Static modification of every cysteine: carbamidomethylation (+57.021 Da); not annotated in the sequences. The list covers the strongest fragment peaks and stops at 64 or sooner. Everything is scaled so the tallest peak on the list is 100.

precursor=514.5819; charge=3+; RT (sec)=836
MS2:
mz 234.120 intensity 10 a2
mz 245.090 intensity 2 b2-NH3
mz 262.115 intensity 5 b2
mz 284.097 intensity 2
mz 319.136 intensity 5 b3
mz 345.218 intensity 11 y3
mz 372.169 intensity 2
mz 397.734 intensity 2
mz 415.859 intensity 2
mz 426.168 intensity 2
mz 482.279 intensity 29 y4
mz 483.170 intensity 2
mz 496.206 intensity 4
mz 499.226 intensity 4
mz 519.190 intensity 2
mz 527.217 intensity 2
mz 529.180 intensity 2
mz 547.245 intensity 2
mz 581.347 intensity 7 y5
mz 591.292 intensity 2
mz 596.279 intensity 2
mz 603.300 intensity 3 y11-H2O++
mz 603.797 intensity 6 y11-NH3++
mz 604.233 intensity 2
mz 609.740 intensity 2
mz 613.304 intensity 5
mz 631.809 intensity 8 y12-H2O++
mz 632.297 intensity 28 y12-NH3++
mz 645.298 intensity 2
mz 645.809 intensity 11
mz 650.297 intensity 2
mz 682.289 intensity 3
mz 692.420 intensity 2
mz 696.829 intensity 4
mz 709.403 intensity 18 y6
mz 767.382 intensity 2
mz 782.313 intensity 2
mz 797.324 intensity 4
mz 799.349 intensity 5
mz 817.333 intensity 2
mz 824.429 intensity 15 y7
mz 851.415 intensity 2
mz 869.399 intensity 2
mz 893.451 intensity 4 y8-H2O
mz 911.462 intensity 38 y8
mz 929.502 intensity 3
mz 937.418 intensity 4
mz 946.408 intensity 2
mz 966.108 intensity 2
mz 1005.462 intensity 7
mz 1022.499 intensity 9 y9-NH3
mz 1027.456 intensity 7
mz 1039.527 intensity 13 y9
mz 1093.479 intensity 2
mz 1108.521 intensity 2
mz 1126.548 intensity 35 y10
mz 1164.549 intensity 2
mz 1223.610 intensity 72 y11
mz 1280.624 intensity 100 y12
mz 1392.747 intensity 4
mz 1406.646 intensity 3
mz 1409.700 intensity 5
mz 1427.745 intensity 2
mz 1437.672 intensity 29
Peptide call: NFGPSQSDQVHGIR
Probability: 0.99
Not ruled out: none
Modified residues: none | Elemental formula: C65H100N22O22 | Monoisotopic mass: 1540.7383 Da | Precursor mass error: -9.3 ppm | Intensity explained: 72% | Bonds covered: 10 of 13 | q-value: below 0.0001 | Stretches of unproven order: N1-F2, G12-R14

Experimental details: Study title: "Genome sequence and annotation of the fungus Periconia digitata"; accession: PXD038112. This sample is of Periconia digitata origin. The proteins were cleaved with trypsin. Spectrometer: timsTOF Pro.